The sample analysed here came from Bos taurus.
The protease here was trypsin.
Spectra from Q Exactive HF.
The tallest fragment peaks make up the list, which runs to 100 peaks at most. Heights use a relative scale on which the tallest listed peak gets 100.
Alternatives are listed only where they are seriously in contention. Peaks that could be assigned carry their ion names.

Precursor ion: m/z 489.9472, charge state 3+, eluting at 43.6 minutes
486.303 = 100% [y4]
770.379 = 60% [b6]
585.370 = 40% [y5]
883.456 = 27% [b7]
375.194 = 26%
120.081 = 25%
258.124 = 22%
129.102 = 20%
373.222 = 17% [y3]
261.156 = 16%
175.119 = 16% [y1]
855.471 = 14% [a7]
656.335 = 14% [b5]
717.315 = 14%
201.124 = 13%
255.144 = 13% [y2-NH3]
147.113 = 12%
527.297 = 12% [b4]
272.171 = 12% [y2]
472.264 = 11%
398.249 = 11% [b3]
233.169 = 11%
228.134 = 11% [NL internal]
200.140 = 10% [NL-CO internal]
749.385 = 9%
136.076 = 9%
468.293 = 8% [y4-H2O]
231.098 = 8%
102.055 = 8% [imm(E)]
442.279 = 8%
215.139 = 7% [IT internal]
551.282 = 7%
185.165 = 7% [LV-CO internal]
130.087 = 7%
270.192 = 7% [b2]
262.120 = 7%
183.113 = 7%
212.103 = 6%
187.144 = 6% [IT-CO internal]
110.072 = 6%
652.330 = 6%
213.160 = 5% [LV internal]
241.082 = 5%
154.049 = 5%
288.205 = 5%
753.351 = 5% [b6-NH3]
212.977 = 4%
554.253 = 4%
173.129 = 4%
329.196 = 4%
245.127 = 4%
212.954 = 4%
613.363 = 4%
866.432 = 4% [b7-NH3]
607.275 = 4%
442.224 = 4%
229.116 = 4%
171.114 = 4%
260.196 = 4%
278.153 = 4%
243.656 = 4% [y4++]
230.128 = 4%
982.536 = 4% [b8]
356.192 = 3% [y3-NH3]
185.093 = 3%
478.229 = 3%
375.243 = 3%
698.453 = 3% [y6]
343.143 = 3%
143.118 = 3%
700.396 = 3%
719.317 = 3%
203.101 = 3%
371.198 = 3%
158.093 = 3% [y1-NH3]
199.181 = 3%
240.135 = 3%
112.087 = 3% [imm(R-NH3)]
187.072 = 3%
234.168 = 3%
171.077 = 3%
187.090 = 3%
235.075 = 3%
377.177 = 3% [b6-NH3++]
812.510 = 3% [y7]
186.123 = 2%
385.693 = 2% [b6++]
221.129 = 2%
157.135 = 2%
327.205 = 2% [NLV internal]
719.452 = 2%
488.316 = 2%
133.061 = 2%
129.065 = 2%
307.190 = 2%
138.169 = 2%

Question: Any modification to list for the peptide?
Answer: None to report.

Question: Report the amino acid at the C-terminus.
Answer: R, arginine.

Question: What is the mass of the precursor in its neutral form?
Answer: A neutral mass of 1466.820 Da follows from (m/z − 1.00728) × 3.

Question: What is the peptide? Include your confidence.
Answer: RLQEENLVITPR
Posterior probability: 99%

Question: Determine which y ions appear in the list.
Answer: y1, y2, y3, y4, y5, y6 and y7.